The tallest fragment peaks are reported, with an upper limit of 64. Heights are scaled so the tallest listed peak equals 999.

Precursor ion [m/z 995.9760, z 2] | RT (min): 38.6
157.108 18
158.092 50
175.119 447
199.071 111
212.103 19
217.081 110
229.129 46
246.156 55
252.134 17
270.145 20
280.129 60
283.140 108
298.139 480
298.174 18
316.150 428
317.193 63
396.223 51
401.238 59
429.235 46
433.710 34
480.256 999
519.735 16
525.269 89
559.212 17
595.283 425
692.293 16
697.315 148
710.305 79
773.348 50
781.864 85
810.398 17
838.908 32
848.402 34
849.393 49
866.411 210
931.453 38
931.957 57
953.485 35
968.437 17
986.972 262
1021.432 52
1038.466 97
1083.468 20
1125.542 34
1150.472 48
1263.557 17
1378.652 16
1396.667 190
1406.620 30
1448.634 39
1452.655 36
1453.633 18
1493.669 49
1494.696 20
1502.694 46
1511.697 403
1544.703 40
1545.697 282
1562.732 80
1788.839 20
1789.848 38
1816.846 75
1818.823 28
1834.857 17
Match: ESVLPGGAIEGDRDDYAAR
Match confidence: near certain
Competing matches: none
Modifications: none
Formula: C83H131N25O32
Theoretical neutral mass: 1989.9392 Da
Share of listed intensity explained: 90%
Protein: Aerobic glycerol-3-phosphate dehydrogenase (glpD, P13035)
Position in protein: 383-401
Observed mass: 1989.937 Da
Order not fixed by the main ion series: P5-E10, G11-D12
Explained peaks:
175.119 y1
246.156 y2
317.193 y3
480.256 y4
595.283 y5
710.305 y6
866.411 y7
1038.466 y9
519.735 y9²⁺
1562.732 y15
781.864 y15²⁺
931.453 y18²⁺
217.081 b2
316.150 b3
429.235 b4
953.485 b10
1125.542 b12
1396.667 b14
1511.697 b15
1816.846 b18
157.108 y1-H2O
158.092 y1-NH3
229.129 y2-NH3
692.293 y6-H2O
848.402 y7-H2O
849.393 y7-NH3
1021.432 y9-NH3
1150.472 y10-NH3
1263.557 y11-NH3
1448.634 y14-NH3
1544.703 y15-H2O
1545.697 y15-NH3
773.348 y15-NH3²⁺
199.071 b2-H2O
298.139 b3-H2O
1378.652 b14-H2O
401.238 a4
1788.839 a18
986.972 prec-H2O²⁺
212.103 internal PGG
283.140 internal PGGA
396.223 internal PGGAI
525.269 internal PGGAIE
931.957 y18²⁺+i
1789.848 a18+i

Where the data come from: Biological source: Escherichia coli. The study compares the proteome and transcriptome of Escherichia coli grown at 37°C and at febrile 42°C to explain why motility drops at high temperature. Proteomes were measured by data-independent acquisition, with a project-specific spectral library built from a pooled peptide sample split into high-pH fractions. Conditions of this sample: run type: fraction series; material: cells; pool: peptides of all growth temperatures (37°C and 42°C); extract: high pH reversed-phase peptide fraction. Digestion enzyme: trypsin. Data were collected on Q Exactive.